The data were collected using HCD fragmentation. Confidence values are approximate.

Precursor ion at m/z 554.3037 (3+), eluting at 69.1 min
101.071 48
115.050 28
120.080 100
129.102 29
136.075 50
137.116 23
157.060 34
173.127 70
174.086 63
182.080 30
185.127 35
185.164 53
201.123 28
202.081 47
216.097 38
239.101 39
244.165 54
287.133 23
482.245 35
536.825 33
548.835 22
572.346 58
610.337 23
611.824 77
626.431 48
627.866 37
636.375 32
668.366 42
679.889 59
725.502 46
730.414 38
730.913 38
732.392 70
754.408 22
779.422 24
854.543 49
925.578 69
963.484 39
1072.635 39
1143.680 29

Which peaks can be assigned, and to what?
244.165 is y2 +PK, 626.431 is y5 +LRL, 725.502 is y6 +V, 854.543 is y7 +E, 925.578 is y8 +A, 1072.635 is y9 +F, 536.825 is y9(2+), 1143.680 is y10 +A, 572.346 is y10(2+), 636.375 is y11(2+) +Q, 679.889 is y12(2+) +S, 730.414 is y13(2+) +T, 202.081 is b2 +NS, 129.102 is y1-18, 627.866 is y11-17(2+), 174.086 is a2, 216.097 is int SQ, 287.133 is int SQA, 101.071 is immonium Q, 120.080 is immonium F, 730.913 is y13(2+)+i

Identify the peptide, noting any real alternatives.
NSTSQAFAEVLRLPK
Est. probability: 0.99

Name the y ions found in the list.
y2, y5, y6, y7, y8, y9, y10, y11, y12 and y13.